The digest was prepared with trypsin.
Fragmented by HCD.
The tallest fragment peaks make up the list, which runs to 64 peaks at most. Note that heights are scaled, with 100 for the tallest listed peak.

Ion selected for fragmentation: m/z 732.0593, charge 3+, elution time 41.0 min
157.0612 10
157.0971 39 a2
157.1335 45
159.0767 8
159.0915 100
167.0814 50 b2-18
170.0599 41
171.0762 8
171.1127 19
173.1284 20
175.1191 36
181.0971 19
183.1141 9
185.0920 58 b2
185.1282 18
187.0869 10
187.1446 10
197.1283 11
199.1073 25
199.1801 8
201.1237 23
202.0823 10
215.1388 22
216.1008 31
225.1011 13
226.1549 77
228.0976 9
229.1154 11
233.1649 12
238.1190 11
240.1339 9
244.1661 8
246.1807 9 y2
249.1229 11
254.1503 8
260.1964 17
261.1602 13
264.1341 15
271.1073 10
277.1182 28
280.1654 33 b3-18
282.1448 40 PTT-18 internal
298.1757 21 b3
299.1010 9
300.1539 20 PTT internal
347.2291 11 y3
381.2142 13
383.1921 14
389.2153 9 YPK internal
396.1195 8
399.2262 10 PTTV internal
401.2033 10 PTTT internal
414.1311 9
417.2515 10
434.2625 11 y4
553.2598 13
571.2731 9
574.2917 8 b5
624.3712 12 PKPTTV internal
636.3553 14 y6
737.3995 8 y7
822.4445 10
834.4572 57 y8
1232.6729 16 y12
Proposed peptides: {"PSLFEYPKPTTVPTTTSTVK": "99%"}
PTMs: none
Molecular formula: C101H160N22O32
Theoretical neutral mass: 2193.1569 Da
Mass error: -0.4 ppm
Share of listed intensity explained: 34%
Bonds covered: 10 of 19
Neutral mass: 2193.156 Da